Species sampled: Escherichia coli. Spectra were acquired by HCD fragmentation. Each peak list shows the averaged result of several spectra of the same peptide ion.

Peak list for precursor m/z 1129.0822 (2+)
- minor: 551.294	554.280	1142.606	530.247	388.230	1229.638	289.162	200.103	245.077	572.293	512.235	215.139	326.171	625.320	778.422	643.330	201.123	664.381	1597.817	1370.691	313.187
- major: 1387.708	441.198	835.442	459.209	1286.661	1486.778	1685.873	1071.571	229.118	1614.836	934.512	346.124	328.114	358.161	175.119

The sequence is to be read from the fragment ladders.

Given a precursor m/z of 1129.0822 and a charge of 2+, the neutral mass equals 2256.150 Da.

Starting from water plus a proton (19.018), the y series reads from the C-terminus:
y1 175.119: +156.101 = R
y2 289.162: +114.043 = N
y3 388.230: +99.068 = V
y4 551.294: +163.064 = Y
y5 664.381: +113.087 = L/I
y6 778.422: +114.041 = N
y7 835.442: +57.020 = G
y8 934.512: +99.070 = V
y9 1071.571: +137.059 = H
y10 1142.606: +71.035 = A
y11 1229.638: +87.032 = S
y12 1286.661: +57.023 = G
y13 1387.708: +101.047 = T
y14 1486.778: +99.070 = V
y15 1614.836: +128.058 = Q
y16 1685.873: +71.037 = A
From the final y ion to the whole peptide (MH+): 571.28 = a stretch that the mass alone does not identify

b series, N-terminal end first, starting from the mass of a proton (1.007):
b2 229.118: +228.111 = a gap that could be D + L/I, or E + V, or M + P
b3 358.161: +129.043 = E
b4 459.209: +101.048 = T
b5 572.293: +113.084 = L/I
b6 643.330: +71.037 = A

Sequence with mass gaps: [228.111]ETLAQVTGSAHVGNLYVNR. L = Leu or Ile.

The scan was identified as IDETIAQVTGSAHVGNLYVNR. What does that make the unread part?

ID weighs 228.111, for the gap of 228.111.
Whole peptide: calculated 2256.150 Da, measured 2256.150.

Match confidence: confident
Labelled peaks: 175.12 (y1) | 200.10 (AQ internal) | 201.12 (a2) | 215.14 (TI internal) | 229.12 (b2) | 245.08 (DE internal) | 289.16 (y2) | 313.19 (IAQ internal) | 328.11 (DET-H2O internal) | 346.12 (DET internal) | 358.16 (b3) | 388.23 (y3) | 441.20 (b4-H2O) | 459.21 (b4) | 551.29 (y4) | 554.28 (b5-H2O) | 572.29 (b5) | 625.32 (b6-H2O) | 643.33 (b6) | 664.38 (y5) | 778.42 (y6) | 835.44 (y7) | 934.51 (y8) | 1071.57 (y9) | 1142.61 (y10) | 1229.64 (y11) | 1286.66 (y12) | 1370.69 (y13-NH3) | 1387.71 (y13) | 1486.78 (y14) | 1597.82 (y15-NH3) | 1614.84 (y15) | 1685.87 (y16)